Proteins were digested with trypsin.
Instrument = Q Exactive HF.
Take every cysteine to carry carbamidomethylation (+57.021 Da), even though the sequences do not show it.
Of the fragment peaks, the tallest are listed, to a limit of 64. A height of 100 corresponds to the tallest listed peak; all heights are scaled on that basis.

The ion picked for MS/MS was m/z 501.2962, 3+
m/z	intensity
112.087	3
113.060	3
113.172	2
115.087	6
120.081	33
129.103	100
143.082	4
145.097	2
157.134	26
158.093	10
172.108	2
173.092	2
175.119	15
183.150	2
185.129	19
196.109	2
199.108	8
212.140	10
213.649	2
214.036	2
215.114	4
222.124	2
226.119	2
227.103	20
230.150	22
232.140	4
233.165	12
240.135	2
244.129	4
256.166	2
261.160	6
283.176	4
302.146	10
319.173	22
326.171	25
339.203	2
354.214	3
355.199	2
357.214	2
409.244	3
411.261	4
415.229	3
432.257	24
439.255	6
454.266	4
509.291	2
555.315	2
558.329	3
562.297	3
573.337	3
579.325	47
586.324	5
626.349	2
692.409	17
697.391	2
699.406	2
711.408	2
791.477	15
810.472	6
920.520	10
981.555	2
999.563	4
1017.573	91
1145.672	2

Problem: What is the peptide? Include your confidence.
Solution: IAATKPEVIFISGR
ID confidence: 0.99
Competing matches: none found

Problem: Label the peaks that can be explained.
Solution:
112.09,immonium R-NH3
115.09,internal AA-CO
120.08,immonium F
143.08,internal AA
145.10,internal AT-CO
157.13,a2
158.09,y1-NH3
173.09,internal AT
175.12,y1
185.13,b2
199.11,internal PE-CO
212.14,internal TK-H2O
215.11,y2-NH3
226.12,internal AAT-H2O
227.10,internal PE
230.15,internal TK
232.14,y2
233.17,internal IF-CO
244.13,internal AAT
256.17,b3
261.16,internal IF
302.15,y3-NH3
319.17,y3
326.17,internal PEV
339.20,b4-H2O
355.20,internal KPE
357.21,b4
415.23,y4-NH3
432.26,y4
439.26,internal PEVI
454.27,internal KPEV
509.29,y9^2
562.30,y5-NH3
573.34,y10^2
579.33,y5
586.32,internal PEVIF
692.41,y6
699.41,internal PEVIFI
711.41,b7
791.48,y7
810.47,b8
920.52,y8
999.56,y9-H2O
1017.57,y9
1145.67,y10

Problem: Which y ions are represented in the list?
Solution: y1, y2, y3, y4, y5, y6, y7, y8, y9 and y10.

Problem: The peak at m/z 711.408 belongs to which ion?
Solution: m/z 711.408 corresponds to b7, i.e. the first 7 residues (IAATKPE), charge 1+.